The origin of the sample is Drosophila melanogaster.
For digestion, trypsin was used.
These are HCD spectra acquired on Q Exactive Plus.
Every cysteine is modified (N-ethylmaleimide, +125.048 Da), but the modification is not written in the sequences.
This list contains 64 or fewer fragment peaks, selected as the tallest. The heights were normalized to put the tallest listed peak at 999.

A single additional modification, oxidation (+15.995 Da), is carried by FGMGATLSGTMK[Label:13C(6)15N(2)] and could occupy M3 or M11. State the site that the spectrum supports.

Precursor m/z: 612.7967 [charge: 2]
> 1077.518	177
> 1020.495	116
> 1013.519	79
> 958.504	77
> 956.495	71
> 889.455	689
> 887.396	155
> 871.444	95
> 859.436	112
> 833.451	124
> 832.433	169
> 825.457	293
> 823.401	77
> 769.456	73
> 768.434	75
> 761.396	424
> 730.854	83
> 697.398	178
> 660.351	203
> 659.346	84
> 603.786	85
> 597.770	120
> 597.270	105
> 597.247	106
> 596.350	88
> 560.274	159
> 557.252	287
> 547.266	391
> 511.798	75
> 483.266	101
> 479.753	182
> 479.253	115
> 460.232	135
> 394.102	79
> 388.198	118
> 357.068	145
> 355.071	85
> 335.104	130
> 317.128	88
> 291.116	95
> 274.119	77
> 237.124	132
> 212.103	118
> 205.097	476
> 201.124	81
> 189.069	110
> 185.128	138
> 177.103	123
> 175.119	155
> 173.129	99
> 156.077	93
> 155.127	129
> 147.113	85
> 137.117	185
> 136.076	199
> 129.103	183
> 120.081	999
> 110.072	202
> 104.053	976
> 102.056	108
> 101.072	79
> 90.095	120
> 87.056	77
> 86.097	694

Ion evidence (y5 at 547.266, y7 at 761.396 and y9 at 889.455) fits M11, not M3. The modification lies on M11, hence FGMGATLSGTM[Oxidation]K[Label:13C(6)15N(2)].

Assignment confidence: 0.99
Marked peaks: y1 at 155.127 | y4 at 460.232 | y5 at 547.266 | y6 at 660.351 | y7 at 761.396 | y8 at 832.433 | y9 at 889.455 | y10 at 1020.495 | y11 at 1077.518 | b2 at 205.097 | y1-18 at 137.117 | y5-64 at 483.266 | y6-64 at 596.350 | y7-64 at 697.398 | y8-64 at 768.434 | y9-64 at 825.457 | y9-18 at 871.444 | y10-64 at 956.495 | y11-64 at 1013.519 | a2 at 177.103 | p-18^2 at 603.786 | internal-LS-28 at 173.129 | internal-GM at 189.069 | internal-LS at 201.124 | internal-GMGA at 317.128 | imm L/I at 86.097 | imm M at 104.053 | imm F at 120.081